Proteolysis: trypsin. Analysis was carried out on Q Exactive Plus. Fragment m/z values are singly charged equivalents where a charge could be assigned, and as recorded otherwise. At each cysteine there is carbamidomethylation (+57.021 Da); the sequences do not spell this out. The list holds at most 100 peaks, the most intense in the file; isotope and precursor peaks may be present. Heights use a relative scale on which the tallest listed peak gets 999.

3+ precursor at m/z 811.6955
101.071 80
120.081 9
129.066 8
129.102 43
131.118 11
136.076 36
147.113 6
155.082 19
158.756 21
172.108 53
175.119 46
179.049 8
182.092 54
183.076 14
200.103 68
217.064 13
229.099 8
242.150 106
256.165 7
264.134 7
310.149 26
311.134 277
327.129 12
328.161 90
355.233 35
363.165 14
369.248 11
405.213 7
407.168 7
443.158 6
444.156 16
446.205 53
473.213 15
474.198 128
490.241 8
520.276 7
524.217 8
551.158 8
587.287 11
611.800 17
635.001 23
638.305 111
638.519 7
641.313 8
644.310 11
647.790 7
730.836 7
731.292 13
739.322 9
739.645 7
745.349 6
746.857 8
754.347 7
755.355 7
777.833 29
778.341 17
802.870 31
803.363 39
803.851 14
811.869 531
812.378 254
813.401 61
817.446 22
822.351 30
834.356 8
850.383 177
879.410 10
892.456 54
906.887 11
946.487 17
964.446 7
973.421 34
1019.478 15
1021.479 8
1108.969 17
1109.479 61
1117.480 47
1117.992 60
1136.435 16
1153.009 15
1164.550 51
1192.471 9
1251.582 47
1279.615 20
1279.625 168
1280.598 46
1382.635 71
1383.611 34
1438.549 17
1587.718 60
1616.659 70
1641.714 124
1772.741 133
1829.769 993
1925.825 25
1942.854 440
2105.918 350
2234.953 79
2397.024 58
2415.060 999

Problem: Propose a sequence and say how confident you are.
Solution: QAQYLGMSCDGPFKPDHYRY - 99%

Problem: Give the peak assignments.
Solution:
638.305,y4
850.383,y6
611.800,y9 2+
1279.625,y10
777.833,y12 2+
1641.714,y13
1772.741,y14
1829.769,y15
1942.854,y16
2105.918,y17
1117.480,y18 2+
1153.009,y19 2+
200.103,b2
328.161,b3
879.410,b8
906.887,y15-NH3 2+
1925.825,y16-NH3
1108.969,y18-NH3 2+
182.092,b2-H2O
183.076,b2-NH3
310.149,b3-H2O
311.134,b3-NH3
473.213,b4-H2O
474.198,b4-NH3
587.287,b5-NH3
644.310,b6-NH3
1136.435,b10-H2O
1438.549,b13-NH3
2234.953,b19-NH3
101.071,a1
172.108,a2
155.082,internal-GP
363.165,internal-AQY
405.213,internal-QYL
120.081,immonium F
136.076,immonium Y
778.341,y12 2+ iso1